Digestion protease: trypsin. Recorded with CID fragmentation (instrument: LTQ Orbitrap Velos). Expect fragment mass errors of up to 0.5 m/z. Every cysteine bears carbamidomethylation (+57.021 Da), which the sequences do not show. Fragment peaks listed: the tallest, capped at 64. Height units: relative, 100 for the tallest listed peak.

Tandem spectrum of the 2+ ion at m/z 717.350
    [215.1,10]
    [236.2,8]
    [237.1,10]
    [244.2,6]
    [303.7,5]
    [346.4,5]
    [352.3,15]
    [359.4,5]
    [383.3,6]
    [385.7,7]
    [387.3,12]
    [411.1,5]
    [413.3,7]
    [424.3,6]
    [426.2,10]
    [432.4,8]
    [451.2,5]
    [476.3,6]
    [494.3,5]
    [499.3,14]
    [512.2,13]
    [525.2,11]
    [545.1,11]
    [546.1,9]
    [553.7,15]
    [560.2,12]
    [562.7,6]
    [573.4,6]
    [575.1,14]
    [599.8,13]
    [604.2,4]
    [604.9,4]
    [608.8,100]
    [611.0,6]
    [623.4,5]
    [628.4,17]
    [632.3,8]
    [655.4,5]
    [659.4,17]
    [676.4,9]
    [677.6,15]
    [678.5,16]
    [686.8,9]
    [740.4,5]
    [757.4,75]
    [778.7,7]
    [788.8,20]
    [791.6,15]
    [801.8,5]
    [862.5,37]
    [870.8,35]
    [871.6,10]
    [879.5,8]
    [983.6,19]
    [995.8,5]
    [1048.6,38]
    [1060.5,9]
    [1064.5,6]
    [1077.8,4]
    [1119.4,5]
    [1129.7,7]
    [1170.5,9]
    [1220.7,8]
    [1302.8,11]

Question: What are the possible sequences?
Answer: TYGEILEEFHPV
Estimated probability: 99%

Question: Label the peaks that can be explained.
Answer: 757.4 (y6); 983.6 (y8); 628.4 (y5); 659.4 (b6-H2O); 352.3 (y3); 499.3 (y4); 237.1 (a2); 215.1 (y2); 1064.5 (b9-H2O); 451.2 (b4)

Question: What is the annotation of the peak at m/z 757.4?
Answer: The peak at m/z 757.4 is assigned to y6, which represents the last 6 residues (EEFHPV), charge 1+.

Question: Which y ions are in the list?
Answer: y2, y3, y4, y5, y6 and y8.